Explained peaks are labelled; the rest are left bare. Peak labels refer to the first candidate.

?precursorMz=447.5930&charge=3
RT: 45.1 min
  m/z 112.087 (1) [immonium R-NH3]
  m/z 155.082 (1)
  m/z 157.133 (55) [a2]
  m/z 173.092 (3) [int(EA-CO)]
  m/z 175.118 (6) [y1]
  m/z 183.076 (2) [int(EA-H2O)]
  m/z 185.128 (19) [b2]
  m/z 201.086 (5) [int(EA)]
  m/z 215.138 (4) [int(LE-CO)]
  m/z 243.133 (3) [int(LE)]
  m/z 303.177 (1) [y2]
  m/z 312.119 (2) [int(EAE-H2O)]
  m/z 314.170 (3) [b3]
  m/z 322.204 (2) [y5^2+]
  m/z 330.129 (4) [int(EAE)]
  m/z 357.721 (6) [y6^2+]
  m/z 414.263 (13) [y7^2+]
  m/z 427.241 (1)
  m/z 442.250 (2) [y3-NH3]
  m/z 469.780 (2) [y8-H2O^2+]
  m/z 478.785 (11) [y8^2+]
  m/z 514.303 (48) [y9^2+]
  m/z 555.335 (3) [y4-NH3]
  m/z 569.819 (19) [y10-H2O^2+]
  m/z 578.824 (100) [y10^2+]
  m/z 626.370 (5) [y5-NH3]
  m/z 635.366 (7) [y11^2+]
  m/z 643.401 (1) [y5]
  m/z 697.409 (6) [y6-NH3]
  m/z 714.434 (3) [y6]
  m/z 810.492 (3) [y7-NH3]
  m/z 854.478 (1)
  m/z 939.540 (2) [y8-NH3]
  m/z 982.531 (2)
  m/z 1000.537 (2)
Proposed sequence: ALEAELAALRQR
ID confidence: almost certain
Lower-ranked matches: none
PTMs: none
Elemental formula: C57H101N19O18
Calculated mass: 1339.7572 Da
Residues whose order the peaks leave open: A8-R10

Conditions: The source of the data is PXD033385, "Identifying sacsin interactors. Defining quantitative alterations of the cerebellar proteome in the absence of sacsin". The study covers Homo sapiens and Mus musculus. Recorded for this sample: strain: C57BL/6; material: cerebellum; genotype: Sacs knockout; extract: whole tissue lysate (8 M urea); method: Orbitrap Exploris 480. The proteins were cleaved with trypsin. The technique used to fragment the peptides was HCD.